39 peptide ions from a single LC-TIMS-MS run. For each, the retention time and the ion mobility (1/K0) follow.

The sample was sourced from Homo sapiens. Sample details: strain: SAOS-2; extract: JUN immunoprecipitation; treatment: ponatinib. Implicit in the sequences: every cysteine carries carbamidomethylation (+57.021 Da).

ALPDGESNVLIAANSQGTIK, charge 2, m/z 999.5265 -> 1/K0 1.119, RT 55.9 min
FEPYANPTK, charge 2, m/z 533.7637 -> 1/K0 0.800, RT 22.7 min
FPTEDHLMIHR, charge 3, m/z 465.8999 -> 1/K0 0.717, RT 30.1 min
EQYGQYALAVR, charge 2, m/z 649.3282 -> 1/K0 0.885, RT 37.8 min
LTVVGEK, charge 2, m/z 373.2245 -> 1/K0 0.698, RT 15.5 min
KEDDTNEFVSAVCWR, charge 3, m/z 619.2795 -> 1/K0 0.783, RT 53.5 min
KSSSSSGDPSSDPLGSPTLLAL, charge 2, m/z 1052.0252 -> 1/K0 1.126, RT 77.5 min
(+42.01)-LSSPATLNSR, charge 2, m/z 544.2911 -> 1/K0 0.807, RT 29.0 min
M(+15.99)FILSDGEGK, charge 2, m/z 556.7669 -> 1/K0 0.818, RT 33.3 min
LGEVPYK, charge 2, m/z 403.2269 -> 1/K0 0.720, RT 22.2 min
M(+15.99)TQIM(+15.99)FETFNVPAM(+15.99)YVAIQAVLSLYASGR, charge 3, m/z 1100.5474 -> 1/K0 1.072, RT 92.3 min
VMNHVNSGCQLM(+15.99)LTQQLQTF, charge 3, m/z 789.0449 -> 1/K0 0.860, RT 67.7 min
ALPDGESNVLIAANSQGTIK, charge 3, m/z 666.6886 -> 1/K0 0.886, RT 55.9 min
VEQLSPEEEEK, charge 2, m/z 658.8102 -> 1/K0 0.881, RT 19.7 min
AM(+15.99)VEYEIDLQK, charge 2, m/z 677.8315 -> 1/K0 0.914, RT 42.1 min
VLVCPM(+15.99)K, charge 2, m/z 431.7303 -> 1/K0 0.747, RT 15.3 min
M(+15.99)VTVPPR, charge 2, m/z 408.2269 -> 1/K0 0.711, RT 15.0 min
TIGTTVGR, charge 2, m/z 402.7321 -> 1/K0 0.721, RT 13.2 min
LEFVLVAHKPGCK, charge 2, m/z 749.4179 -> 1/K0 0.992, RT 33.3 min
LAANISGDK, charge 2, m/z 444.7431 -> 1/K0 0.741, RT 14.7 min
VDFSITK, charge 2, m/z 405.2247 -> 1/K0 0.707, RT 31.7 min
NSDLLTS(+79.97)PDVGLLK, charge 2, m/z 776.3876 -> 1/K0 0.981, RT 77.1 min
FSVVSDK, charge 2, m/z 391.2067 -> 1/K0 0.684, RT 19.6 min
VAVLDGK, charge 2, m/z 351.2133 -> 1/K0 0.705, RT 18.4 min
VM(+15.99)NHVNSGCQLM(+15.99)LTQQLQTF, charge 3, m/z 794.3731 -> 1/K0 0.867, RT 64.3 min
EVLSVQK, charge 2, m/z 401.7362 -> 1/K0 0.717, RT 16.2 min
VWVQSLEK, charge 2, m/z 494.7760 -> 1/K0 0.816, RT 33.5 min
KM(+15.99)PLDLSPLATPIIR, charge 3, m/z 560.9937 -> 1/K0 0.785, RT 68.7 min
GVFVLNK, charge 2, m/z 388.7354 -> 1/K0 0.703, RT 31.5 min
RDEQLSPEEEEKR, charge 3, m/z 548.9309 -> 1/K0 0.782, RT 12.1 min
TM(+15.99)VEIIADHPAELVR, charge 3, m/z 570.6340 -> 1/K0 0.835, RT 47.3 min
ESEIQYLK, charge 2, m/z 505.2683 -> 1/K0 0.809, RT 28.0 min
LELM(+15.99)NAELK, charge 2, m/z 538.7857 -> 1/K0 0.853, RT 32.7 min
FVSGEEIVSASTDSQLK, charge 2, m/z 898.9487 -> 1/K0 1.069, RT 52.5 min
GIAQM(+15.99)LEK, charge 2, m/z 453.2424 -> 1/K0 0.753, RT 21.0 min
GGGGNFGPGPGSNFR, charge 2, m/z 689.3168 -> 1/K0 0.885, RT 27.9 min
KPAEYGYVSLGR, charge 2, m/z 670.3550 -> 1/K0 0.916, RT 28.4 min
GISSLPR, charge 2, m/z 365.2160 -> 1/K0 0.710, RT 19.2 min
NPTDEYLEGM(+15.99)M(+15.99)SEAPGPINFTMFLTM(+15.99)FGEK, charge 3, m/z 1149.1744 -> 1/K0 1.047, RT 89.4 min